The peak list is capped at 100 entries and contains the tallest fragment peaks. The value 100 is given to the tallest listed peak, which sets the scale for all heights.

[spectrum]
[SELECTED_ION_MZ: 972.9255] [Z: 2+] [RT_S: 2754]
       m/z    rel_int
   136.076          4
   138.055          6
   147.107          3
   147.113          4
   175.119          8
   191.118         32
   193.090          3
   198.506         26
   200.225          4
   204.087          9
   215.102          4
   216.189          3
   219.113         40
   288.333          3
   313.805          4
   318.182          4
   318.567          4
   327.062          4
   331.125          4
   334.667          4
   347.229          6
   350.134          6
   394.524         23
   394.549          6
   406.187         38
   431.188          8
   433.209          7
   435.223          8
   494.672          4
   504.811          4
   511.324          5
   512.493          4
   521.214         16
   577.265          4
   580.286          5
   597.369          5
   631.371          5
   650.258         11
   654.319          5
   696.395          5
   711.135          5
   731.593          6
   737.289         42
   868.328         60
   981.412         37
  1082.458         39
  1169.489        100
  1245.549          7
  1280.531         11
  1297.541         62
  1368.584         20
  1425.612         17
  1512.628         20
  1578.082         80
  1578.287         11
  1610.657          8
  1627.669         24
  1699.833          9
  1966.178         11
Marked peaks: {"y1 +R": 175.119, "y3 +C(cam)A": 406.187, "y4 +D": 521.214, "y5 +E": 650.258, "y6 +S": 737.289, "y7 +M": 868.328, "y8 +I": 981.412, "y9 +T": 1082.458, "y10 +S": 1169.489, "y11 +Q": 1297.541, "y12 +A": 1368.584, "y13 +G": 1425.612, "y15 +DS": 1627.669, "b2 +AF": 219.113, "b3 +V": 318.182, "b4 +D": 433.209, "b6 +SG": 577.265, "y11-NH3": 1280.531, "y15-NH3": 1610.657, "a2": 191.118, "internal-VD": 215.102, "internal-DSGA": 331.125}
Interpretation: AFVDSGAQSTIMSEDC(cam)AR - almost certain
Mods: carbamidomethylation on C16 | Elemental formula: C78H125N23O31S2 | Calculated mass: 1943.8353 Da | Mass error: +0.6 ppm | Bond coverage: 15 of 17 | Protein match: Asp_protease domain-containing protein (A0A3Q0KGW5) | Taxon: Schistosoma mansoni

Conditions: The sample material stems from Schistosoma mansoni. Sample details: material: esophageal fragment; time: adult, 45 days after mouse infection. Proteolytic enzyme: trypsin.